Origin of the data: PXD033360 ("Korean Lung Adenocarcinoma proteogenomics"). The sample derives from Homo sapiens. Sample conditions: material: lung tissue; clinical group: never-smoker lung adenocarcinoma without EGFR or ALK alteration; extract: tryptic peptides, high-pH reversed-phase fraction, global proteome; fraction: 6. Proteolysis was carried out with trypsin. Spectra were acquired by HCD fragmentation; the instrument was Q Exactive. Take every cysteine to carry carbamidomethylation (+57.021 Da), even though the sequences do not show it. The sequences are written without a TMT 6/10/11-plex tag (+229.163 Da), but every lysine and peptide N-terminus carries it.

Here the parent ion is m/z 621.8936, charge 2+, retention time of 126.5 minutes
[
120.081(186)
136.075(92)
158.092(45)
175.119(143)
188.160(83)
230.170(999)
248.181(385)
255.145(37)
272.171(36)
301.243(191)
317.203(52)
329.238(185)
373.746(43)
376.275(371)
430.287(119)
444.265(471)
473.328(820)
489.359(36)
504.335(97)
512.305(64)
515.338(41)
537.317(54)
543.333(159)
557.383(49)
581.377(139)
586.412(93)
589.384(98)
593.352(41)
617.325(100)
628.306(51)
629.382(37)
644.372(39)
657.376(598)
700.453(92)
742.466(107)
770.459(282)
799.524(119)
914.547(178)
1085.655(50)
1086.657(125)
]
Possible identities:
  VDVNLPK 99%
Molecular formula: C51[13C]8H101N11[15N]2O15
Precursor error: -1.8 ppm
Cleavages seen: 6 of 6
Protein match: Neuroblast differentiation-associated protein AHNAK (AHNAK, Q09666)
Organism: Homo sapiens
Residues the ladder does not order: none
Assignments: 376.28 y1, 473.33 y2, 586.41 y3, 700.45 y4, 799.52 y5, 914.55 y6, 329.24 b1, 444.27 b2, 543.33 b3, 657.38 b4, 770.46 b5, 301.24 a1, 515.34 a3, 629.38 a4, 742.47 a5, 230.17 whole tag